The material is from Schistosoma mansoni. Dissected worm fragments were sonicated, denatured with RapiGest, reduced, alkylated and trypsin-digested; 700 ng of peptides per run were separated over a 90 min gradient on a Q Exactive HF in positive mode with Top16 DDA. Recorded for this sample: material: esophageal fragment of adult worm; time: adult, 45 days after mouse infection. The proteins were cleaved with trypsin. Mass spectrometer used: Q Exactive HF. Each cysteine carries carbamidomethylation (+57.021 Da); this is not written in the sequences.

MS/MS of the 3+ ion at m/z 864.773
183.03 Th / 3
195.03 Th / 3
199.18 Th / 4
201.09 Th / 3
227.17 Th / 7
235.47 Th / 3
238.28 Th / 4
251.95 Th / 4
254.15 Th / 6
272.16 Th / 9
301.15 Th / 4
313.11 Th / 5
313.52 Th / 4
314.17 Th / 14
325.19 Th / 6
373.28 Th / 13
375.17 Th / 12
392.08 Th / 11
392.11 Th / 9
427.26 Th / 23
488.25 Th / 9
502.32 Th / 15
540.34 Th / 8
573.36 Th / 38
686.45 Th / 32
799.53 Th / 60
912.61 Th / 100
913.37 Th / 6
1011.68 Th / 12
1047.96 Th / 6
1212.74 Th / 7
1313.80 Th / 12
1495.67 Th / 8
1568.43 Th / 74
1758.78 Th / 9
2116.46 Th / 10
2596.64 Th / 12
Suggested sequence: VATAQDDM(ox)TGDGTTSNVLLIAELLK (prob. 90%)
Modifications: oxidation on M8; Calculated monoisotopic mass: 2591.3000 Da; Intensity explained: 65%; Bonds covered: 10 of 24; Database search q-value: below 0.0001; Precursor neutral mass: 2591.297 Da; Residues the ladder does not order: V1-T3, A4-T13, S15-N16, L23-K25
Assignments: int(LL-CO) = 199.18, int(AE) = 201.09, int(LL) = 227.17, b3-H2O+ = 254.15, b3+ = 272.16, int(TAQ) = 301.15, int(IAE) = 314.17, b4-H2O+ = 325.19, y3+ = 373.28, int(LIAE) = 427.26, y4+ = 502.32, y5+ = 573.36, y6+ = 686.45, y7+ = 799.53, y8+ = 912.61, y9+ = 1011.68, y11+ = 1212.74, y12+ = 1313.80